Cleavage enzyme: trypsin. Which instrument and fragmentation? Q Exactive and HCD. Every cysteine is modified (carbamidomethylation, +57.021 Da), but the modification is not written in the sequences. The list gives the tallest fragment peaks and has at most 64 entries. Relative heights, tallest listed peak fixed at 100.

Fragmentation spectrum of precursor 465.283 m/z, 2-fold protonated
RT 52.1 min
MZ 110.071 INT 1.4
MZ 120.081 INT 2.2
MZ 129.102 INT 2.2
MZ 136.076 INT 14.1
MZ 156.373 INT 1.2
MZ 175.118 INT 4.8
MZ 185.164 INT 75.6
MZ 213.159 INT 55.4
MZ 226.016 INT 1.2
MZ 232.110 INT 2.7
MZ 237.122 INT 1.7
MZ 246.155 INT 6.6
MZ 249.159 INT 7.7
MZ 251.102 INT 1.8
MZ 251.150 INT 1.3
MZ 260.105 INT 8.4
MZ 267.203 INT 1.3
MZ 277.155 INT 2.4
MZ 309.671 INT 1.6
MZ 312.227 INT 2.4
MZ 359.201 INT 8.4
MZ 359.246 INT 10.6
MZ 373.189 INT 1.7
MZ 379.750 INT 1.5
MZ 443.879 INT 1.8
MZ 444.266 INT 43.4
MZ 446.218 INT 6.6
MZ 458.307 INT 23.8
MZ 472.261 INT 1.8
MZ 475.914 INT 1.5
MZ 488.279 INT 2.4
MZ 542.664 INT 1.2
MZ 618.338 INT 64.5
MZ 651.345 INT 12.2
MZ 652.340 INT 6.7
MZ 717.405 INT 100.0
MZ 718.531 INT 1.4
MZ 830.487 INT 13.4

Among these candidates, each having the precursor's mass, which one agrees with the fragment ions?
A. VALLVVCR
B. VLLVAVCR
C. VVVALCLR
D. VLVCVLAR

Answer: D
Matching the b and y ions to the spectrum gives 2 for A, 5 for B, 2 for C and 10 for D.

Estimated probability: 0.99
Annotation: [(175.12, "y1 +R"), (246.16, "y2 +A"), (458.31, "y4 +VL"), (618.34, "y5 +C"), (309.67, "y5++"), (717.41, "y6 +V"), (830.49, "y7 +L"), (213.16, "b2 +VL"), (312.23, "b3 +V"), (472.26, "b4 +C"), (185.16, "a2"), (444.27, "a4"), (232.11, "VC-CO internal"), (260.11, "VC internal"), (373.19, "LVC internal")]